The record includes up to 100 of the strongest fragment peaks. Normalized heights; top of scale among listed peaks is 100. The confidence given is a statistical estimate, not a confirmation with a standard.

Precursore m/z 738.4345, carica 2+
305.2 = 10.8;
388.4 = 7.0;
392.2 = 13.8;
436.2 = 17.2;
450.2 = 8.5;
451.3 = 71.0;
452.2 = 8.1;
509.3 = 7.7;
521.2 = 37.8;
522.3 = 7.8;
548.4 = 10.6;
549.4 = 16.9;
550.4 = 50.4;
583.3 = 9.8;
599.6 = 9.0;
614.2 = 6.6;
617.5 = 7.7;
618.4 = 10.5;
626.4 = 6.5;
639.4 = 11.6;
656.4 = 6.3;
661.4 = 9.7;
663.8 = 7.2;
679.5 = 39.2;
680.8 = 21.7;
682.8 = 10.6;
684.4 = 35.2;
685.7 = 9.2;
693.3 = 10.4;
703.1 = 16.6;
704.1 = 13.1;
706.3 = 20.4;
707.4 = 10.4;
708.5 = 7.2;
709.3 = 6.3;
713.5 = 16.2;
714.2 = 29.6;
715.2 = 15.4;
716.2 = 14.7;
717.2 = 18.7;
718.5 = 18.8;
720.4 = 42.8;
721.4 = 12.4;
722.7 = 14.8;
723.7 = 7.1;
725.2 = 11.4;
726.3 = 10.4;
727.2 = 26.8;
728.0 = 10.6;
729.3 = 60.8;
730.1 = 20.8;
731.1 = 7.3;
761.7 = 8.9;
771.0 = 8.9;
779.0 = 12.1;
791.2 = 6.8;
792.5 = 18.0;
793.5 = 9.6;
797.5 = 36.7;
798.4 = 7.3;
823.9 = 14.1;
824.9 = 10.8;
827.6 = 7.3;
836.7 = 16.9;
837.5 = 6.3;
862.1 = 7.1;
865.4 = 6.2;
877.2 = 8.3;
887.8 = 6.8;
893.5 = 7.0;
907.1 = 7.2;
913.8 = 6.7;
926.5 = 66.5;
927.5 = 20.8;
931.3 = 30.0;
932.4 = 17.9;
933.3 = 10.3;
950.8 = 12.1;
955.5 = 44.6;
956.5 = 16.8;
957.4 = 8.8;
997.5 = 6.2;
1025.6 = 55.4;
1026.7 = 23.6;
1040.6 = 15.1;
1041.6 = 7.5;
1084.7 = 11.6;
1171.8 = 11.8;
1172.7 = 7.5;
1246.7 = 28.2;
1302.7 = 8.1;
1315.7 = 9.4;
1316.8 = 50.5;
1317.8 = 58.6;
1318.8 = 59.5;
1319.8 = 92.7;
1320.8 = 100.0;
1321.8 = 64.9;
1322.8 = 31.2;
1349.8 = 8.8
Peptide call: (+304.21)-SEYLEVK(+304.21) - 0.99
Mods: a TMTpro tag on the N-terminus and a TMTpro tag on K7
Formula: C55[13C]14H112N10[15N]4O20
Precursor error: +1.1 ppm
Share of listed intensity explained: 33%
Bonds covered: 6 of 6
From protein: DNA polymerase alpha catalytic subunit (POLA1, P09884)
Protein positions: 450-456
Measured neutral mass: 1474.854 Da
Order not fixed by the main ion series: none
Ions assigned: b1 392.2 | y1 451.3 | y1 iso1 452.2 | b2 521.2 | b2 iso1 522.3 | y2 550.4 | a3 656.4 | y3-18 661.4 | y3 679.5 | b3 684.4 | parent-18^2 729.3 | y4 792.5 | y4 iso1 793.5 | b4 797.5 | b4 iso1 798.4 | b5 926.5 | b5 iso1 927.5 | y5 955.5 | y5 iso1 956.5 | a6 997.5 | b6 1025.6 | b6 iso1 1026.7 | y6 1084.7

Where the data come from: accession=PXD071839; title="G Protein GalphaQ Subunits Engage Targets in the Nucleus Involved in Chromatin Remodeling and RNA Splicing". Source species: Homo sapiens. Sample conditions: strain: HEK293A; material: cells; extract: streptavidin pulldown of biotinylated proteins; multiplexed conditions: Galphaq(Q209L)-TurboID, Galphaq(wild type)-TurboID, TurboID-CaaX control. The proteins underwent trypsin digestion. Note that the data were acquired on Orbitrap Fusion with CID fragmentation. Expect fragment mass errors of up to 0.5 m/z.